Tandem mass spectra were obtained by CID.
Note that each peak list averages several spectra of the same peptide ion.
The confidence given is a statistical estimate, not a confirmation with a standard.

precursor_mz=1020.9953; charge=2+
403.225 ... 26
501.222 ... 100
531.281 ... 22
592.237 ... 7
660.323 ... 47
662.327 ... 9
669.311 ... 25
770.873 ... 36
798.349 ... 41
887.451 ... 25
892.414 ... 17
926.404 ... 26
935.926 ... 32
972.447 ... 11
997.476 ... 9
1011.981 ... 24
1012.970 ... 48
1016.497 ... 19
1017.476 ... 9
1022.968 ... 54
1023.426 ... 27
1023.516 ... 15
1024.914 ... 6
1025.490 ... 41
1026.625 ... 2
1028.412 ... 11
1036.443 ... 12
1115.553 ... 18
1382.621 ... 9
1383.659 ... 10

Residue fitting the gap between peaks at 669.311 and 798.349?
They sit 129.038 apart, and that matches glutamate (E) (residue mass 129.043).

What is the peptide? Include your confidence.
VASNEPAEQVEQVEQVER
Assignment confidence: 99%

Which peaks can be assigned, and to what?
y3 at 403.225 | b5 at 501.222 | y4 at 531.281 | y5 at 660.323 | b7 at 669.311 | y13^2 at 770.873 | b8 at 798.349 | y7 at 887.451 | y15^2 at 892.414 | b9 at 926.404 | y16^2 at 935.926 | prec-H2O^2 at 1011.981 | y8 at 1016.497 | y9 at 1115.553

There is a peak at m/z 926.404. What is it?
Ion: b9. m/z: 926.404. Corresponds to the first 9 residues (VASNEPAEQ), charge 1+.

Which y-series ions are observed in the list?
y3, y4, y5, y7, y8, y9, y13, y15 and y16.